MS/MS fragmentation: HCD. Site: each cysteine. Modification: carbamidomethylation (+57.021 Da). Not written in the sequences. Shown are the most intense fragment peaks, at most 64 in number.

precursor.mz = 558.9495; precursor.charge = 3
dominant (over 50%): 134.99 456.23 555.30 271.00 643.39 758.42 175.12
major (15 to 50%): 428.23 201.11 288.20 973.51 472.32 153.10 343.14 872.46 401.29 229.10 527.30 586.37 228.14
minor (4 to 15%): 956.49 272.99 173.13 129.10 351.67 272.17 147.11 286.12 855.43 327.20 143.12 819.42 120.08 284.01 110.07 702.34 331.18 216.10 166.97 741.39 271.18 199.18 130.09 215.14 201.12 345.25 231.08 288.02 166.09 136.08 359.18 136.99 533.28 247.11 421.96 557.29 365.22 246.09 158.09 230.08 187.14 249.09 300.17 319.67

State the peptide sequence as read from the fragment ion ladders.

Precursor (3+) at m/z 558.9495: neutral mass 1673.827 Da.

From a start of water plus a proton (19.018), the y ions read from the C-terminal end:
y1 175.12: +156.10 = R
y2 288.20: +113.08 = L/I
y3 401.29: +113.09 = L/I
y4 472.32: +71.03 = A
y5 586.37: +114.05 = N
y6 643.39: +57.02 = G
y7 758.42: +115.03 = D
y8 872.46: +114.04 = N
y9 973.51: +101.05 = T
Intact peptide (MH+) less the final y ion: 701.32 = a gap of unknown composition

b series from the N-terminal end, starting value H+ (1.007):
b2 229.10: +228.09 = possibly D + L/I, or E + V, or M + P, or N + N
b3 286.12: +57.02 = G
b4 343.14: +57.02 = G
b5 456.23: +113.09 = L/I
b6 555.30: +99.07 = V
b7 702.34: +147.04 = M(+15.99)

These steps get as far as [228.09]GGLVM[+15.9949]TNDGNALLR, leaving the gaps open. L stands for leucine or isoleucine, which have the same mass.

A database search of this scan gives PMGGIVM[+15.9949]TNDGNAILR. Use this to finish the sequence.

The gap of 228.09 is PM, calculated 228.093.
Total: 1673.823 Da calculated, 1673.827 Da from the precursor.

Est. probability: 99%
Ion assignments: 175.12 -> y1; 288.20 -> y2; 401.29 -> y3; 472.32 -> y4; 586.37 -> y5; 643.39 -> y6; 758.42 -> y7; 872.46 -> y8; 973.51 -> y9; 229.10 -> b2; 286.12 -> b3; 343.14 -> b4; 456.23 -> b5; 555.30 -> b6; 702.34 -> b7; 158.09 -> y1-NH3; 271.18 -> y2-NH3; 741.39 -> y7-NH3; 855.43 -> y8-NH3; 956.49 -> y9-NH3; 201.11 -> a2; 428.23 -> a5; 527.30 -> a6; 216.10 -> internal TN; 228.14 -> internal GGI; 230.08 -> internal ND; 231.08 -> internal M[+15.9949]T-H2O; 246.09 -> internal MGG; 247.11 -> internal VM[+15.9949]; 249.09 -> internal M[+15.9949]T; 327.20 -> internal GGIV; 359.18 -> internal MGGI